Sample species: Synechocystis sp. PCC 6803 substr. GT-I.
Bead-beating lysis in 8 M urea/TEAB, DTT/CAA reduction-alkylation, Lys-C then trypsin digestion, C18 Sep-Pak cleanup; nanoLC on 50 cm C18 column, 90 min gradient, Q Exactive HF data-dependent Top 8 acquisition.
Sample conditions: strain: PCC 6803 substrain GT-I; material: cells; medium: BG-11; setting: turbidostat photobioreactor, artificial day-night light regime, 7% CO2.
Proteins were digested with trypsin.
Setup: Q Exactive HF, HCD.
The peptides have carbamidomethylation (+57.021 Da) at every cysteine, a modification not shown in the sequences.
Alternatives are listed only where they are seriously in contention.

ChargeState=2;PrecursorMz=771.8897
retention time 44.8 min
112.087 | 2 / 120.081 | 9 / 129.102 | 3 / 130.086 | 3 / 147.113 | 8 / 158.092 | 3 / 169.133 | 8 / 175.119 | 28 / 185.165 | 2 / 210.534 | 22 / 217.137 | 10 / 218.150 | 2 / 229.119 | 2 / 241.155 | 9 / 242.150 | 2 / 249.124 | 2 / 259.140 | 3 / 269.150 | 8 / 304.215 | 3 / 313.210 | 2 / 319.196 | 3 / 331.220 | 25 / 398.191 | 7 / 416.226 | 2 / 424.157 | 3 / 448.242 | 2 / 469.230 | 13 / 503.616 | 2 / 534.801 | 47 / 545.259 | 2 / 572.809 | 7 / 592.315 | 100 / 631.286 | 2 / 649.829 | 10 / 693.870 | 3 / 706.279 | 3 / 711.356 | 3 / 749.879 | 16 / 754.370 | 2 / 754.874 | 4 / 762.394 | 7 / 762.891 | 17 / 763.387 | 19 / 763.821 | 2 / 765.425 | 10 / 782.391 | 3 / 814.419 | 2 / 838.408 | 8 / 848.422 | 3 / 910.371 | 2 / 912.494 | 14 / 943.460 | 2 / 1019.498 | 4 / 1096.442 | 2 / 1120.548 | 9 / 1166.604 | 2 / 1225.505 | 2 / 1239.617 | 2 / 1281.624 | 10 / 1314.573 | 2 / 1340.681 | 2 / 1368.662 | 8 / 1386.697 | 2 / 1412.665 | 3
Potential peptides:
  IMDDRFGALTFTR (near certain, 99%)
PTMs: none; Elemental formula: C68H107N19O20S; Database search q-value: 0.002; Order not shown by the fragments: I1-M2, G7-L9, F11-T12
Peak labels: y10^2 (592.315), y9^2 (534.801), y1 (175.119), precursor-H2O^2 M+1 (763.387), precursor-H2O^2 (762.891), y8 (912.494), y11-NH3 (1281.624), a2 (217.137), y11^2 (649.829), y7 (765.425), immonium F (120.081), b10 (1120.548), b12 (1368.662), b9 (1019.498), y2-NH3 (259.140), y12-NH3 (1412.665), y1-NH3 (158.092), b5 (631.286), y10-NH3 (1166.604), y8-NH3^2 (448.242), int. TF (249.124), int. GAL (242.150), immonium R-NH3 (112.087)